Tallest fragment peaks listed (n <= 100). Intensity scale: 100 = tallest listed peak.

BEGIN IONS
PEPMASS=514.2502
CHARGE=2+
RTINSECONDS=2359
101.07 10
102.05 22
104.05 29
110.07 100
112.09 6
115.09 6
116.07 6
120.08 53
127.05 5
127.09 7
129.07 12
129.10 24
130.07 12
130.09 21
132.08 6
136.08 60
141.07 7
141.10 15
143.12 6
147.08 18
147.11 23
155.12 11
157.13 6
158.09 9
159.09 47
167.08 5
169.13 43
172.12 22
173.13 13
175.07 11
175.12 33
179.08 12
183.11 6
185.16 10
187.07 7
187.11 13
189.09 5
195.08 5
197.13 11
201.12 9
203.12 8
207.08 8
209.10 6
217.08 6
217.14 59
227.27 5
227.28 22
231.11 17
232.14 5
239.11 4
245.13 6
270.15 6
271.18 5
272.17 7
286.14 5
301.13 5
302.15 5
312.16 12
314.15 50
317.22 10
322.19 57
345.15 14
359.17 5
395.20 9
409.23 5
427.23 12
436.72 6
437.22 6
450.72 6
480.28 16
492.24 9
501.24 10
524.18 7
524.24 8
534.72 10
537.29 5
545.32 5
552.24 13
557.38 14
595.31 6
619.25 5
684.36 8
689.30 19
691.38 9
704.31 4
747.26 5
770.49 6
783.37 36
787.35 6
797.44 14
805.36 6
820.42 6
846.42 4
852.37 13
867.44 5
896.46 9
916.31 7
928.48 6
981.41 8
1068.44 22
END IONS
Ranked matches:
1. MLGMDYGLK (prob. 99%)
PTMs: none; Molecular formula: C45H74N10O13S2; Calculated monoisotopic mass: 1026.4878 Da; Matched intensity: 22%; Backbone bonds with an ion: 7 of 8; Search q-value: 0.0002; Residues the ladder does not order: G7-L8
Ion assignments: y1 = 147.11, y3 = 317.22, y4 = 480.28, y5 = 595.31, y7 = 783.37, y8 = 896.46, b2 = 245.13, b3 = 302.15, y1-H2O = 129.10, y1-NH3 = 130.09, a2 = 217.14, imm. M = 104.05, imm. Y = 136.08

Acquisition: The peptides come from proteins digested with trypsin. Fragmentation mode: HCD.